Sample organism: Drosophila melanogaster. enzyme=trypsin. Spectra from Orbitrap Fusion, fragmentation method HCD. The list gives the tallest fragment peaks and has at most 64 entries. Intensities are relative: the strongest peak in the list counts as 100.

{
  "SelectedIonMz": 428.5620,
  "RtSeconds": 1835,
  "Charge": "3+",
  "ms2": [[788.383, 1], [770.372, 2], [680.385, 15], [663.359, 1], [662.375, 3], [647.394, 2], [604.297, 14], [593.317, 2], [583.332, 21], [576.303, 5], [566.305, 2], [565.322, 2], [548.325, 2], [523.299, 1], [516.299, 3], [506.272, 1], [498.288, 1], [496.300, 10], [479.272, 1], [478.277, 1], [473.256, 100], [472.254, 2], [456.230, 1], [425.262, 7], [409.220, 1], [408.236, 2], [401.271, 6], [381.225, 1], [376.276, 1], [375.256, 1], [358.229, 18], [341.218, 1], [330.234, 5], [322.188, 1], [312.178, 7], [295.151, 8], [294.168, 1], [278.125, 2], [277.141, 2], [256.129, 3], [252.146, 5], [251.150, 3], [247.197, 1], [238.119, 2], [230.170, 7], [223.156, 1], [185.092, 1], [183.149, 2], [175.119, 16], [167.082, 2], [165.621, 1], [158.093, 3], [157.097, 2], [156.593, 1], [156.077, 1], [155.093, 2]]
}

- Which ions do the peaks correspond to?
  156.593: y2++, 157.097: internal PS-CO, 158.093: y1-NH3, 167.082: internal PS-H2O, 175.119: y1, 185.092: internal PS, 223.156: internal LH-CO, 230.170: intact tag, 238.119: internal PSA-H2O, 251.150: internal LH, 256.129: internal PSA, 294.168: y2-H2O, 295.151: y2-NH3, 312.178: y2, 322.188: internal ALH, 330.234: a1, 358.229: b1, 408.236: y3-NH3, 409.220: internal SALH, 425.262: y3, 456.230: b2-NH3, 473.256: b2, 479.272: y4-NH3, 496.300: y4, 506.272: internal PSALH, 565.322: y5-H2O, 566.305: y5-NH3, 576.303: a3, 583.332: y5, 604.297: b3, 662.375: y6-H2O, 663.359: y6-NH3, 680.385: y6, 770.372: b5-H2O, 788.383: b5

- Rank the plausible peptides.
  1. [TMT6plex]-QDMPSALHR, 99%

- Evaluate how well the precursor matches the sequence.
  Theoretical m/z 428.5624; mass error -1.0 ppm.

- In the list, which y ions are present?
  y1, y2, y3, y4, y5 and y6.

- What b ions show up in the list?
  b1, b2, b3 and b5.